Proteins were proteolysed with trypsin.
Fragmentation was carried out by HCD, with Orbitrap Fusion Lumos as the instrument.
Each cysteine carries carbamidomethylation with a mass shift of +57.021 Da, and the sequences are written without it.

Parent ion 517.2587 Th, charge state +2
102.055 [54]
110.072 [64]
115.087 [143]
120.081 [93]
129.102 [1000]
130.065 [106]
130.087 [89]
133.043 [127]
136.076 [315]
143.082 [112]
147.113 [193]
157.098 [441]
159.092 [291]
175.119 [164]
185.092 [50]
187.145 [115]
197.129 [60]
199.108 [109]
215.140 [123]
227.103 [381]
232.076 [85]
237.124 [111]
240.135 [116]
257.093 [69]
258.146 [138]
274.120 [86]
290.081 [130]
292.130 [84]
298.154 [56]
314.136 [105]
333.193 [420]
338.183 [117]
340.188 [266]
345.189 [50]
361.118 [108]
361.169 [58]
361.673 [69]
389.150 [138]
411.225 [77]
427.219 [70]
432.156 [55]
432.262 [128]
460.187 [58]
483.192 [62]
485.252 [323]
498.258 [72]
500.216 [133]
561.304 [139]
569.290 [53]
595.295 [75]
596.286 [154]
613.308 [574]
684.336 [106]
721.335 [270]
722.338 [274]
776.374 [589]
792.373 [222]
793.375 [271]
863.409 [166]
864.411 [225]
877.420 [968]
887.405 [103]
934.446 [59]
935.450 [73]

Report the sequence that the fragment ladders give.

The precursor's neutral mass is 1032.503 Da, given m/z 517.2587 and charge 2+.

In the y series, reading runs from the C-terminus and begins at water plus a proton (19.018):
y1 175.119: +156.101 = R
y2 338.183: +163.064 = Y
y3 485.252: +147.069 = F
y4 613.308: +128.056 = Q
y5 776.374: +163.066 = Y
y6 877.420: +101.046 = T
End of the y ladder to MH+: 156.09 = a gap, perhaps R, or G + V

b ions read from the N-terminal end; the starting point is a proton (1.007):
b(n) 157.098: +156.091 = a gap, perhaps R, or G + V
b(n) 258.146: +101.048 = T

Reading, N- to C-terminus: [156.091]TYQFYR (unresolved stretches are given as masses).

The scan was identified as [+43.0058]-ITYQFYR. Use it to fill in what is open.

The gap of 156.091 is [+43.0058]-I, calculated 156.090.
Its calculated mass is 1032.503 Da, and the precursor gives 1032.503.

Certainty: 90%
Annotated peaks: {"immonium F": 120.081, "a1": 129.102, "immonium Y": 136.076, "b1": 157.098, "y1": 175.119, "b2-18": 240.135, "b2": 258.146, "internal YQ": 292.130, "y2": 338.183, "y3": 485.252, "y4-17": 596.286, "y4": 613.308, "y5": 776.374, "y6": 877.420}